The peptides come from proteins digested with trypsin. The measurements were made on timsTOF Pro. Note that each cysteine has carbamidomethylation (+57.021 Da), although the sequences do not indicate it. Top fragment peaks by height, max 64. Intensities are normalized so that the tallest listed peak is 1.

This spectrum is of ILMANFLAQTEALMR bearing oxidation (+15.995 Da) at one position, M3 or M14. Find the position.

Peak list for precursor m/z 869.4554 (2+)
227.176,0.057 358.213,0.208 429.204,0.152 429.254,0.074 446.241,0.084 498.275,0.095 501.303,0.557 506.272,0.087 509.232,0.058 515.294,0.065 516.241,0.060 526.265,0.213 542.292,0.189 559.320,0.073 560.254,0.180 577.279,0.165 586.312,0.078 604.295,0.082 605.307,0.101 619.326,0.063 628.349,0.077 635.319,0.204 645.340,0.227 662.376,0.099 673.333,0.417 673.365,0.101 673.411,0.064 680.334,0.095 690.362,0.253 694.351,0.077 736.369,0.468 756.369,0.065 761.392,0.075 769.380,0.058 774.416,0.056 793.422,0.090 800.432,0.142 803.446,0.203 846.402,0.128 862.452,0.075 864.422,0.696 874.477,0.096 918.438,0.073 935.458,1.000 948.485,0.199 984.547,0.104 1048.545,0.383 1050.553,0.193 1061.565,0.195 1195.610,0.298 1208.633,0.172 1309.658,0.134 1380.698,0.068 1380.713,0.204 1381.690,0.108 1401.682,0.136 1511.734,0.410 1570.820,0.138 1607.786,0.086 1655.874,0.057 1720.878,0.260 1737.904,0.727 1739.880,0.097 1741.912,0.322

Looking at y6 at 736.369, y7 at 864.422 and y8 at 935.458, the match is with M14, not with M3. It sits on M14: ILMANFLAQTEALM[+15.9949]R.

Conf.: 99%
Ion assignments: b2 at 227.176, b3 at 358.213, b4 at 429.254, ANFL internal at 446.241, y4 at 506.272, b5-NH3 at 526.265, y5 at 635.319, b6-NH3 at 673.333, b6 at 690.362, y6 at 736.369, y13++ at 756.369, b7 at 803.446, y7-H2O at 846.402, y7 at 864.422, b8 at 874.477, y8-NH3 at 918.438, y8 at 935.458, b9-H2O at 984.547, y9 at 1048.545, y10 at 1195.610, y11 at 1309.658, y12 at 1380.698, y12 13C at 1381.690, y13 at 1511.734, y14-NH3 at 1607.786, parent at 1737.904